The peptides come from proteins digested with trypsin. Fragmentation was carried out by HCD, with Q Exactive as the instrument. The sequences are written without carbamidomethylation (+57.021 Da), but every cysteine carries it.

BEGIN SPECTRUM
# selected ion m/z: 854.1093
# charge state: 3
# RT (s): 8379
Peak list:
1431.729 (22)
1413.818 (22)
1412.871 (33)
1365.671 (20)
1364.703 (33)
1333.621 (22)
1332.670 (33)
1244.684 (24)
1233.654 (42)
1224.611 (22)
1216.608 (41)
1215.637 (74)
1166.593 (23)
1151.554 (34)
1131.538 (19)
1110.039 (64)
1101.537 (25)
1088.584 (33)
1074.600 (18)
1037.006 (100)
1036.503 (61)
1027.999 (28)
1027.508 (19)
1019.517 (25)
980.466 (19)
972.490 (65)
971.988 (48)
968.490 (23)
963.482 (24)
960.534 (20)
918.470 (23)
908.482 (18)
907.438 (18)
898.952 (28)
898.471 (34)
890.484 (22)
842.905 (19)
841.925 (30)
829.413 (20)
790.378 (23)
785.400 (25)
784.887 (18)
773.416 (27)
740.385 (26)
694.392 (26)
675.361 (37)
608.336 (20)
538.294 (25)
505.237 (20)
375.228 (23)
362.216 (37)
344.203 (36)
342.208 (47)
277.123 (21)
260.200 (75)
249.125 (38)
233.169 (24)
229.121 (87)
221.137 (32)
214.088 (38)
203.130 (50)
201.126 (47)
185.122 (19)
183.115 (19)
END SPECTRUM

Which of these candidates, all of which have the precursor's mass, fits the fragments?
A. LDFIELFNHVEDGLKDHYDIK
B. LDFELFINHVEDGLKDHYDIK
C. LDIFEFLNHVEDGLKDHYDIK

C, namely LDIFEFLNHVEDGLKDHYDIK. b and y ions that find a matching peak: 13 for A, 13 for B and 15 for C.

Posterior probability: 99%
Fragment matches:
mz,ion
201.126,a2
229.121,b2
260.200,y2
342.208,b3
375.228,y3
505.237,internal DIFE
538.294,y4
675.361,y5
784.887,y13++
790.378,y6
841.925,y14++
898.471,y15++
918.470,y7
963.482,y16-NH3++
971.988,y16++
972.490,y16++ isotope
1027.508,y17-H2O++
1027.999,y17-NH3++
1036.503,y17++
1037.006,y17++ isotope
1088.584,y9
1101.537,y18-NH3++
1110.039,y18++
1166.593,y19++
1332.670,y11
1431.729,y12